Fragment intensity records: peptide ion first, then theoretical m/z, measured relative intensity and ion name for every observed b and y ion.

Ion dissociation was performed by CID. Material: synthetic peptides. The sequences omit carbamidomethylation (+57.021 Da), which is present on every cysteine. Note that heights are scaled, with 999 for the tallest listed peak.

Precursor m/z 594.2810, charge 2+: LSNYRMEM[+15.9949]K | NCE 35
201.123  25 b2
294.148  285 y2
315.166  16 b3
317.669  2 b5 2+
355.670  3 y5 2+
383.189  2 b6 2+
423.191  16 y3
437.202  19 y6 2+
447.711  14 b7 2+
478.230  12 b4
494.223  264 y7 2+
521.228  57 b8 2+
537.739  403 y8 2+
554.231  126 y4
634.331  86 b5
710.332  64 y5
765.371  81 b6
873.396  74 y6
894.414  999 b7
987.439  109 y7
1041.449  218 b8
1074.471  35 y8

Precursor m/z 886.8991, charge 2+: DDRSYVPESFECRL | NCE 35
288.203  2 y2
387.162  16 b3
417.193  1 b7 2+
448.234  85 y3
474.194  5 b4
519.240  4 y8 2+
525.230  1 b9 2+
568.774  2 y9 2+
577.276  5 y4
637.258  21 b5
650.306  1 y10 2+
663.286  4 b11 2+
724.345  8 y5
736.326  95 b6
743.301  2 b12 2+
771.872  590 y12 2+
811.377  112 y6
821.352  107 b13 2+
829.386  999 y13 2+
833.379  14 b7
940.419  5 y7
962.421  75 b8
1037.472  165 y8
1049.453  7 b9
1136.541  28 y9
1196.522  12 b10
1299.604  22 y10
1325.564  76 b11
1386.636  40 y11
1485.595  3 b12

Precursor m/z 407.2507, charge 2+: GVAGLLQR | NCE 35
157.097  258 b2
175.119  68 y1
228.134  213 b3
265.176  10 y4 2+
285.156  80 b4
293.687  7 y5 2+
303.178  272 y2
329.206  999 y6 2+
378.740  231 y7 2+
398.240  857 b5
416.262  749 y3
511.324  245 b6
529.346  168 y4
586.367  523 y5
639.382  75 b7
657.404  874 y6
756.473  4 y7

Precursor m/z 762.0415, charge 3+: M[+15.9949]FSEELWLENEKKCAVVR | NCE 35
222.650  2 y4 2+
274.187  9 y2
295.111  83 b2
302.665  3 y5 2+
366.713  8 y6 2+
373.256  16 y3
382.143  22 b3
430.760  35 y7 2+
444.293  15 y4
495.282  10 y8 2+
511.186  14 b4
552.303  68 y9 2+
604.324  69 y5
616.824  73 y10 2+
640.228  44 b5
673.366  170 y11 2+
732.419  49 y6
753.312  202 b6
766.406  26 y12 2+
776.853  8 b12 2+
822.948  197 y13 2+
860.513  21 y7
887.469  208 y14 2+
939.392  26 b7
951.991  395 y15 2+
956.434  6 b15 2+
989.556  11 y8
995.507  999 y16 2+
1005.969  13 b16 2+
1052.476  14 b8
1069.041  131 y17 2+
1103.599  12 y9
1181.518  17 b9
1232.642  7 y10
1295.561  3 b10
1345.726  6 y11
1424.604  3 b11
1531.805  1 y12
1552.699  1 b12

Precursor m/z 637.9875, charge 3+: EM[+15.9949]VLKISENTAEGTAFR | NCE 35
197.116  16 y3 2+
276.150  31 y5 2+
277.085  39 b2
309.170  9 b5 2+
322.187  105 y2
340.672  29 y6 2+
376.154  72 b3
376.190  72 y7 2+
393.224  138 y3
409.228  8 b7 2+
426.714  24 y8 2+
483.736  68 y9 2+
489.238  51 b4
494.272  186 y4
530.771  60 b9 2+
548.257  55 y10 2+
551.294  911 y5
581.295  156 b10 2+
591.773  49 y11 2+
616.813  326 b11 2+
617.333  326 b5
680.336  999 y6
681.334  597 b12 2+
709.845  52 b13 2+
712.362  235 y13 2+
730.417  37 b6
751.373  559 y7
760.369  65 b14 2+
768.904  85 y14 2+
795.888  29 b15 2+
817.449  63 b7
818.439  438 y15 2+
852.421  68 y8
869.422  41 b16 2+
891.956  234 y16 2+
946.491  25 b8
966.464  25 y9
1060.534  23 b9
1095.506  13 y10
1161.582  10 b10
1182.539  5 y11
1232.619  16 b11
1361.662  2 b12

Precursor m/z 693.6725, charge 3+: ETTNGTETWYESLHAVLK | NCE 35
231.098  12 b2
260.197  8 y2
284.184  6 y5 2+
359.265  3 y3
384.242  17 y7 2+
430.302  8 y4
446.188  11 b4
448.764  20 y8 2+
503.210  12 b5
530.295  59 y9 2+
567.361  13 y5
604.257  65 b6
623.335  68 y10 2+
673.859  165 y11 2+
680.445  36 y6
733.300  13 b7
738.380  388 y12 2+
767.477  16 y7
788.904  303 y13 2+
817.415  999 y14 2+
825.358  12 b14 2+
834.348  16 b8
874.436  354 y15 2+
896.520  22 y8
910.410  28 b16 2+
924.960  315 y16 2+
966.952  27 b17 2+
975.484  19 y17 2+
1020.427  5 b9
1059.583  7 y9
1183.490  2 b10
1312.533  2 b11
1475.753  2 y12
1747.865  1 y15

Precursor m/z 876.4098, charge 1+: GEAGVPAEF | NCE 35
258.108  3 b3
295.129  31 y2
315.130  2 b4
366.166  12 y3
414.198  42 b5
463.219  999 y4
511.251  12 b6
562.287  20 y5
582.288  85 b7
619.309  26 y6
690.346  80 y7
711.331  372 b8
819.388  1 y8